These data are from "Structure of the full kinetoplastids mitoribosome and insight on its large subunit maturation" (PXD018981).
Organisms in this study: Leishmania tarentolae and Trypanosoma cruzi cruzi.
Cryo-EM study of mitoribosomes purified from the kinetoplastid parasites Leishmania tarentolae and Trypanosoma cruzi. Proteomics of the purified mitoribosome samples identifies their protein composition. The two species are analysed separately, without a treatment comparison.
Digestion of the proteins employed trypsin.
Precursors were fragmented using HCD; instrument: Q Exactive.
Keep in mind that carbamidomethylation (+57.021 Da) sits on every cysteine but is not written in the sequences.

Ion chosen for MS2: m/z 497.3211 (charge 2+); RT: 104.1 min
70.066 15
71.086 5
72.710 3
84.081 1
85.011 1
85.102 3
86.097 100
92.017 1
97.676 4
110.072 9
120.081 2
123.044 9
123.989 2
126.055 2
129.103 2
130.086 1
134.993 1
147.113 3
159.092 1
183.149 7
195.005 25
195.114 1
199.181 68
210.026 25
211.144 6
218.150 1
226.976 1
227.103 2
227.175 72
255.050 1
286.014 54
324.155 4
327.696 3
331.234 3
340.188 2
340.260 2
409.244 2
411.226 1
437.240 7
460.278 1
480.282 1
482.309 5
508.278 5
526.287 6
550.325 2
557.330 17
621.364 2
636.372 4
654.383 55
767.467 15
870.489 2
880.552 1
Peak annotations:
| m/z | ion |
|---|---|
| 147.113 | y1 +K |
| 218.150 | y2 +A |
| 331.234 | y3 +L |
| 460.278 | y4 +E |
| 557.330 | y5 +P |
| 654.383 | y6 +P |
| 327.696 | y6^2 |
| 767.467 | y7 +L |
| 880.552 | y8 +L |
| 227.175 | b2 +LL |
| 340.260 | b3 +L |
| 129.103 | y1-18 |
| 130.086 | y1-17 |
| 636.372 | y6-18 |
| 199.181 | a2 |
| 183.149 | int. LP-28 |
| 195.114 | int. PP |
| 211.144 | int. LP |
| 227.103 | int. PE |
| 324.155 | int. PPE |
| 340.188 | int. PEL |
| 411.226 | int. PELA |
| 437.240 | int. LPPE |
| 508.278 | int. PPELA |
| 70.066 | Imm-P |
| 84.081 | Imm-K-17 |
| 86.097 | Imm-L/I |
Peptide matches: {"LLLPPELAK": 0.99}
Mods: none
Formula: C48H84N10O12
Theoretical neutral mass: 992.6270 Da
Mass error: +0.6 ppm
Intensity explained: 70%
Backbone bonds with an ion: 8 of 8
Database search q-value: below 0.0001